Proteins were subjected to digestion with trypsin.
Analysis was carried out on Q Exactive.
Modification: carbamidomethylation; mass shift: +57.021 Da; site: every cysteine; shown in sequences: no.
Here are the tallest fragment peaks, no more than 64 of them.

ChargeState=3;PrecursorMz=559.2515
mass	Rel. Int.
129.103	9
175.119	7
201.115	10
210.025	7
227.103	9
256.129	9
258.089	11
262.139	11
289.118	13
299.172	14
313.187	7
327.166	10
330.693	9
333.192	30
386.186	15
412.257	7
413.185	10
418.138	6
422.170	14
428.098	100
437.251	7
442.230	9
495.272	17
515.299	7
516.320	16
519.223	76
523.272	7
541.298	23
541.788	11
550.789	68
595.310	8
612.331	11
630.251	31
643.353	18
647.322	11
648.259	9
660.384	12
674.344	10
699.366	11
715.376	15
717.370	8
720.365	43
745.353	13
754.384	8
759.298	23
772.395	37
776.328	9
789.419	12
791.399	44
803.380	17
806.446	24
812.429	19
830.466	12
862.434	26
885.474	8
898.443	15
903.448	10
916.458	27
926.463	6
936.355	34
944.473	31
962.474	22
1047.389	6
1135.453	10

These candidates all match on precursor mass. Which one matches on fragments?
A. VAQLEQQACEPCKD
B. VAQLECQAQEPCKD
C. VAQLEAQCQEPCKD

Answer: C (VAQLEAQCQEPCKD). Matched fragment ions of the b and y series: 8 for A, 9 for B and 11 for C.

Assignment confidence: 99%
Ion assignments: {"262.139": "y(2)", "299.172": "b(3)", "313.187": "internal AQL", "386.186": "internal PCK", "412.257": "b(4)", "418.138": "internal CQE", "422.170": "y(3)", "442.230": "internal AQLE", "519.223": "y(4)", "541.298": "b(5)", "595.310": "b(6)-17", "612.331": "b(6)", "630.251": "y(5)-18", "648.259": "y(5)", "759.298": "y(6)-17", "776.328": "y(6)", "936.355": "y(7)", "1047.389": "y(8)-17", "1135.453": "y(9)"}